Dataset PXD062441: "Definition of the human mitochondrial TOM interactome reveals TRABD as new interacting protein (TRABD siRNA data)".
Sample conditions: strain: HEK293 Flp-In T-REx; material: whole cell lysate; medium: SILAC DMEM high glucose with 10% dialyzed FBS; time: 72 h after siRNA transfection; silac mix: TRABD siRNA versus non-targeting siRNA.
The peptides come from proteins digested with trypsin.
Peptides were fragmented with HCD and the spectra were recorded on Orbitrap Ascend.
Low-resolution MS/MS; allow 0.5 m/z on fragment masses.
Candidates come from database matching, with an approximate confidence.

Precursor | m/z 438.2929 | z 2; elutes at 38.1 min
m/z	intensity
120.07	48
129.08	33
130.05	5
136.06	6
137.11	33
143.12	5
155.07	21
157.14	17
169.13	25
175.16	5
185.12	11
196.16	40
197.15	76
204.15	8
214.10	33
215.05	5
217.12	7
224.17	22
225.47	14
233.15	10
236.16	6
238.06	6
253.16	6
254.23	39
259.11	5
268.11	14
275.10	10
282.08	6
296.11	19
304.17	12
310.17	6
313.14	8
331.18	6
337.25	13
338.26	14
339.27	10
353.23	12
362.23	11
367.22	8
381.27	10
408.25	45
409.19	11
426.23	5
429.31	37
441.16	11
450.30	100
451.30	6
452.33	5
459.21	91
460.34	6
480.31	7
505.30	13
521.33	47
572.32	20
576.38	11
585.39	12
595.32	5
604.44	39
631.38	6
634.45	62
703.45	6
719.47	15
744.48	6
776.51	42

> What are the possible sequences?
1) QILAPVVK(+8.01) [99%]

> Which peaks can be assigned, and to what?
[(155.07, "y1 +K(+8.01)"), (254.23, "y2 +V"), (353.23, "y3 +V"), (450.30, "y4 +P"), (521.33, "y5 +A"), (634.45, "y6 +L"), (426.23, "b4"), (137.11, "y1-H2O"), (236.16, "y2-H2O"), (224.17, "b2-H2O"), (337.25, "b3-H2O"), (338.26, "b3-NH3"), (408.25, "b4-H2O"), (505.30, "b5-H2O"), (703.45, "b7-H2O"), (214.10, "a2"), (429.31, "prec-H2O++"), (451.30, "y4 isotope")]

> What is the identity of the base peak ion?
What appears at m/z 450.30 is y4, namely the last 4 residues (PVVK), charge 1+.

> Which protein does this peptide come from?
Ras GTPase-activating-like protein IQGAP1 (IQGAP1, P46940), residues 1070 to 1077; number of other genes with the same peptide: 1.